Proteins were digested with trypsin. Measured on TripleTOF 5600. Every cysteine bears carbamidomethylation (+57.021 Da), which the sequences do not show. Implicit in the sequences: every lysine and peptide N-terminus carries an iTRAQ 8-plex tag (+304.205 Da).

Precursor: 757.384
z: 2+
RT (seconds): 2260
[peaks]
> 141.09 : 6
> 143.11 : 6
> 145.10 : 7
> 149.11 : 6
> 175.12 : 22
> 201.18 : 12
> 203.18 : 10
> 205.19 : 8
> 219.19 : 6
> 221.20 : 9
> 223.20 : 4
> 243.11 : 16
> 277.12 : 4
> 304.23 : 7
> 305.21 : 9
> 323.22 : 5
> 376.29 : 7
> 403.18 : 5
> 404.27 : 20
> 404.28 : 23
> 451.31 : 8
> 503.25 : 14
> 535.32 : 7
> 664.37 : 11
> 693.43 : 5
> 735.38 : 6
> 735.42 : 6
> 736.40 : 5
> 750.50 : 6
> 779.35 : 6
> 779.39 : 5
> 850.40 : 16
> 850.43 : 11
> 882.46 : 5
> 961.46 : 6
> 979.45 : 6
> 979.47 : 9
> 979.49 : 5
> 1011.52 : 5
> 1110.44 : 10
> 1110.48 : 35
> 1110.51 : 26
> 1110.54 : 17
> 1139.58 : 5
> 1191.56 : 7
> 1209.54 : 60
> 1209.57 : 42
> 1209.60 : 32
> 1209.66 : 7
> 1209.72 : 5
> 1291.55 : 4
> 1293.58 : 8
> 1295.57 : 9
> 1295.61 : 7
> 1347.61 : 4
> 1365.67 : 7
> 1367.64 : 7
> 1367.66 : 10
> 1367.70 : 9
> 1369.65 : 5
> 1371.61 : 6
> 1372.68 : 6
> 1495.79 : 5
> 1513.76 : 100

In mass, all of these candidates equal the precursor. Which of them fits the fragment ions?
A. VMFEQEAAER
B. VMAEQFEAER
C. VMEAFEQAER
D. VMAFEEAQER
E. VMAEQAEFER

C.

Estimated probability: 0.99
Peak labels:
m/z 175.12: y1
m/z 503.25: y4
m/z 779.35: y6
m/z 850.40: y7
m/z 979.45: y8
m/z 1110.48: y9
m/z 404.28: b1
m/z 535.32: b2
m/z 664.37: b3
m/z 882.46: b5
m/z 1011.52: b6
m/z 1139.58: b7
m/z 961.46: y8-H2O
m/z 376.29: a1
m/z 1513.76: precursor
m/z 305.21: whole tag